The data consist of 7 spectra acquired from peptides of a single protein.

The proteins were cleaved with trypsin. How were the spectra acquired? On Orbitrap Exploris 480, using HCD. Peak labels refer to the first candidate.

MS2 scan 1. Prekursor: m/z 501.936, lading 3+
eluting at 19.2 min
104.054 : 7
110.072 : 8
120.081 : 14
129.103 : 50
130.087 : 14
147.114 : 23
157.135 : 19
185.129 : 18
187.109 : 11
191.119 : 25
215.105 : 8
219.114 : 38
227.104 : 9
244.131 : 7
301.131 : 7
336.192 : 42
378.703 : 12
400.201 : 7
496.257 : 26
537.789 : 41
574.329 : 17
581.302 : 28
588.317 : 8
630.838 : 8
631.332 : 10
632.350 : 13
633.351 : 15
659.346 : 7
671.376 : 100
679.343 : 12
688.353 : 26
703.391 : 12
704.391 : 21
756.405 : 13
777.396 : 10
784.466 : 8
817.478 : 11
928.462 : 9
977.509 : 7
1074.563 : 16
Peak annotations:
  104.054 immonium M
  129.103 y1-18
  130.087 y1-17
  147.114 y1
  227.104 b2-17
  244.131 b2
  496.257 prec-17^3
  537.789 y9^2
  581.302 y10^2
  630.838 y11^2
  679.343 b12^2
  688.353 y12^2
  777.396 y6
  977.509 y8
  1074.563 y9
Peptide call: KDVSPSIIRDMDK - secure

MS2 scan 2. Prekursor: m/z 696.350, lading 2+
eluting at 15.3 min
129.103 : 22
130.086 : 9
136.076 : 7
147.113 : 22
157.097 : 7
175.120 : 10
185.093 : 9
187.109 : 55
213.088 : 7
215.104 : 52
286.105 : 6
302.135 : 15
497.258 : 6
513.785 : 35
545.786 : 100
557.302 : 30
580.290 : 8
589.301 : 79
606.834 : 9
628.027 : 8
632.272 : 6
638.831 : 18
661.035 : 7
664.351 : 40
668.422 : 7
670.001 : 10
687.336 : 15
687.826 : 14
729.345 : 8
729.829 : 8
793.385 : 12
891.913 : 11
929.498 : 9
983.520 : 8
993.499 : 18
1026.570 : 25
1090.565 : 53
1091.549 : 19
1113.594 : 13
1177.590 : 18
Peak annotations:
  129.103 y1-18
  130.086 y1-17
  147.113 y1
  157.097 internal-SP-28
  185.093 internal-SP
  187.109 a2
  215.104 b2
  302.135 b3
  497.258 y8^2
  513.785 y9-64^2
  545.786 y9^2
  557.302 y10-64^2
  580.290 y10-18^2
  589.301 y10^2
  606.834 y11-64^2
  638.831 y11^2
  664.351 prec-64^2
  687.336 prec-18^2
  687.826 prec-17^2
  793.385 y6
  983.520 b9
  993.499 y8
  1090.565 y9
  1113.594 y10-64
  1177.590 y10
Peptide call: DVSPSIIRDM[Oxidation]DK - secure

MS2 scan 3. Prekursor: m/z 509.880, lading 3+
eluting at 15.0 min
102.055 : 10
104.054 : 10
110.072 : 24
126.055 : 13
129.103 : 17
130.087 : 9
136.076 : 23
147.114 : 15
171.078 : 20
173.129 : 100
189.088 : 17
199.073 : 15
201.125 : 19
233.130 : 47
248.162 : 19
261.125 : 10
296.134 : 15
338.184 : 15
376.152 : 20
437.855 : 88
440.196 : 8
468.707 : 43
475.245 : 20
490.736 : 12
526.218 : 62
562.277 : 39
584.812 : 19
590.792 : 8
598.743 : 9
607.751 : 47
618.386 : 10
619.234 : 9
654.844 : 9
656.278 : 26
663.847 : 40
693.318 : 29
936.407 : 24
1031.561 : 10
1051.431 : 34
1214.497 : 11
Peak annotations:
  102.055 a1
  104.054 immonium M
  110.072 immonium H
  136.076 immonium Y
  189.088 a2
  199.073 b2-18
  233.130 internal-PY-28
  261.125 internal-PY
  338.184 y2
  376.152 internal-PYD
  437.855 y11^3
  440.196 y7^2
  468.707 y8^2
  475.245 y3
  526.218 y9^2
  562.277 y4
  598.743 y10-18^2
  607.751 y10^2
  656.278 y11^2
  693.318 y5
  936.407 y8
  1051.431 y9
  1214.497 y10
Peptide call: ESPYDGGEMSHYR - secure

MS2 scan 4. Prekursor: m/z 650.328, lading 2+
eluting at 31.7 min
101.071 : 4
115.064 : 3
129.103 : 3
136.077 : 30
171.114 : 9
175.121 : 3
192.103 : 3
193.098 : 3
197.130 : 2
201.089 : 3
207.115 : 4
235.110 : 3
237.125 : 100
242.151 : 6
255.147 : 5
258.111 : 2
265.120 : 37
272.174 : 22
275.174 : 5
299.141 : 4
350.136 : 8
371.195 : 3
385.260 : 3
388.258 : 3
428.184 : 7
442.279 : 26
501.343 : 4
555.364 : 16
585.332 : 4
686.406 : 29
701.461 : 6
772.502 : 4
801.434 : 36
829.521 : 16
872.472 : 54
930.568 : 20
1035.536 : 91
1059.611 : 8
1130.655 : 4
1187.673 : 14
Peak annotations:
  136.077 immonium Y
  175.121 y1
  207.115 internal-YA-28
  235.110 internal-YA
  237.125 a2
  255.147 y2-17
  265.120 b2
  272.174 y2
  350.136 internal-YAD
  385.260 y3
  428.184 b3
  442.279 y4
  555.364 y5
  686.406 y6
  801.434 y7
  872.472 y8
  1035.536 y9
Peptide call: TYYADMLGIPR - secure
Likely interfering peptide: IGAETGASILLGAK (2+), giving b2 171.114, b3 242.151, y3 275.174, b4 371.195, y4 388.258, y5 501.343, y7 701.461, y8 772.502, y9 829.521, y10 930.568, y11 1059.611, y12 1130.655, y13 1187.673

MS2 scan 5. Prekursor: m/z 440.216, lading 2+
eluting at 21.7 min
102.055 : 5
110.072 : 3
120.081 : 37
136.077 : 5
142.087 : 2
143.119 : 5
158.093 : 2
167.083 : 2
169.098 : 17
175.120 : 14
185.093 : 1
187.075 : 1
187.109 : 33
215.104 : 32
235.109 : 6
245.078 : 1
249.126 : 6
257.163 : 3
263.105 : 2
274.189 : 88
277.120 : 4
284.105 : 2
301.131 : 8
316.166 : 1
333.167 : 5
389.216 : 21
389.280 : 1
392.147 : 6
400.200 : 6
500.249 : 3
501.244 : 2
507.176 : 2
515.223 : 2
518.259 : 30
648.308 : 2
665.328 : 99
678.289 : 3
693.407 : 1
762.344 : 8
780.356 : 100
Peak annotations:
  102.055 immonium E
  120.081 immonium F
  158.093 y1-17
  175.120 y1
  187.109 a2
  215.104 b2
  235.109 internal-DF-28
  245.078 internal-ED
  249.126 internal-FE-28
  257.163 y2-17
  263.105 internal-DF
  274.189 y2
  277.120 internal-FE
  333.167 y5^2
  389.216 y3
  392.147 internal-DFE
  500.249 y4-18
  507.176 internal-DFED
  518.259 y4
  648.308 y5-17
  665.328 y5
  762.344 y6-18
  780.356 y6
Peptide call: VDFEDVR - secure

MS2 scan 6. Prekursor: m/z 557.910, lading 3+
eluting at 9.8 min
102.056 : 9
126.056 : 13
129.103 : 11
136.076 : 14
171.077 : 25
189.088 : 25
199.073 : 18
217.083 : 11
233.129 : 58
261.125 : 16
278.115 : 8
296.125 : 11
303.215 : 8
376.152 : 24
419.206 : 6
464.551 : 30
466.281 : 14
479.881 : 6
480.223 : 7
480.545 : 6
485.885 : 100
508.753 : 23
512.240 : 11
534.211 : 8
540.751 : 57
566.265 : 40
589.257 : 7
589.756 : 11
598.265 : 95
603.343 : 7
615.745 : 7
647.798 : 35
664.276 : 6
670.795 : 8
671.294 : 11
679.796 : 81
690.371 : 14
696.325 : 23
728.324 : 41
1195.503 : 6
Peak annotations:
  102.056 a1
  129.103 y1-18
  136.076 immonium Y
  189.088 a2
  199.073 b2-18
  217.083 b2
  233.129 internal-PY-28
  261.125 internal-PY
  296.125 b3-18
  303.215 y2
  376.152 internal-PYD
  419.206 y6^2
  466.281 y3
  485.885 y12^3
  508.753 y9-64^2
  512.240 y8^2
  540.751 y9^2
  566.265 y10-64^2
  589.257 y10-18^2
  589.756 y10-17^2
  598.265 y10^2
  603.343 y4
  647.798 y11-64^2
  670.795 y11-18^2
  671.294 y11-18^2 iso1
  679.796 y11^2
  690.371 y5
  696.325 y12-64^2
  728.324 y12^2
Peptide call: ESPYDGGEM[Oxidation]SHYRK - secure

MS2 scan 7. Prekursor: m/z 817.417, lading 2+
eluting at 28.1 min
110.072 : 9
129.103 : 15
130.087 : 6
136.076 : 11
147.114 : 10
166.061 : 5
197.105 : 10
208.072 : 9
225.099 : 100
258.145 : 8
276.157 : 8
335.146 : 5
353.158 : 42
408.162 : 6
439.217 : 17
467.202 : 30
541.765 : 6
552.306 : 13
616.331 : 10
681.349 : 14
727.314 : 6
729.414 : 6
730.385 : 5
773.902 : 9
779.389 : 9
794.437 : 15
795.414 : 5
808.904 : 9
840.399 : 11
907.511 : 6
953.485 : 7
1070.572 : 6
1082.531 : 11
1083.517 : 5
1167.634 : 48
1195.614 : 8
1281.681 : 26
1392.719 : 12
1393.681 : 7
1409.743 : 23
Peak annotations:
  110.072 immonium H
  129.103 y1-18
  130.087 y1-17
  136.076 immonium Y
  147.114 y1
  197.105 a2
  225.099 b2
  258.145 y2-18
  276.157 y2
  335.146 b3-18
  353.158 b3
  439.217 y3
  467.202 b4
  541.765 b9^2
  552.306 y4
  681.349 y5
  727.314 b6
  773.902 y12^2
  794.437 y6
  808.904 prec-17^2
  840.399 b7
  907.511 y7
  953.485 b8
  1070.572 y8
  1082.531 b9
  1167.634 y9
  1195.614 b10
  1281.681 y10
  1392.719 y11-17
  1409.743 y11
Peptide call: SHQNPYIIELYEK - secure

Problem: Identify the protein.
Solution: NADH:ubiquinone oxidoreductase (C3Y92_00840, A0A4V0YQC9, Solidesulfovibrio carbinolicus).

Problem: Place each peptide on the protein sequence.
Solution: ESPYDGGEMSHYR (127-139), ESPYDGGEMSHYRK (127-140), KDVSPSIIRDMDK (140-152), DVSPSIIRDMDK (141-152), TYYADMLGIPR (346-356), VDFEDVR (455-461), SHQNPYIIELYEK (549-561).

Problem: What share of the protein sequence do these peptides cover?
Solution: covered=57; length=585 residues; coverage=10%